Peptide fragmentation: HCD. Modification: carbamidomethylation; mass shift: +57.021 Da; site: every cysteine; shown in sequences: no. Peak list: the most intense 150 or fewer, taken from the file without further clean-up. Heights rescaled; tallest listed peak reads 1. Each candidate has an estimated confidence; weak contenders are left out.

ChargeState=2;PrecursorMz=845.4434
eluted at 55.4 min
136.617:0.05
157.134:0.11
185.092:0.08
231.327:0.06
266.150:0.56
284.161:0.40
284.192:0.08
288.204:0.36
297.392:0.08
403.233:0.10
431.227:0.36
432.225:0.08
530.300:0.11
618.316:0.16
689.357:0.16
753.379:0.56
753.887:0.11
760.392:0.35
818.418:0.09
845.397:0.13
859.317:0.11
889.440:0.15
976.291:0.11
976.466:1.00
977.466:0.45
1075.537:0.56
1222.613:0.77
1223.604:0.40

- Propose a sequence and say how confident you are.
  AIPSVFVSEAASQDLR (firm)

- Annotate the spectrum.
  y2 at 288.204 | y3 at 403.233 | y5 at 618.316 | y6 at 689.357 | y7 at 760.392 | y8 at 889.440 | y9 at 976.466 | y10 at 1075.537 | y11 at 1222.613 | y14²⁺ at 753.379 | a2 at 157.134 | int(PS) at 185.092 | int(PSV-H2O) at 266.150 | int(PSV) at 284.161 | int(PSVF) at 431.227 | int(PSVFV) at 530.300 | y14²⁺+i at 753.887 | y9+i at 977.466

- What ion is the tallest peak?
  The ion observed at m/z 976.466 is y9. It represents the last 9 residues (SEAASQDLR), charge 1+.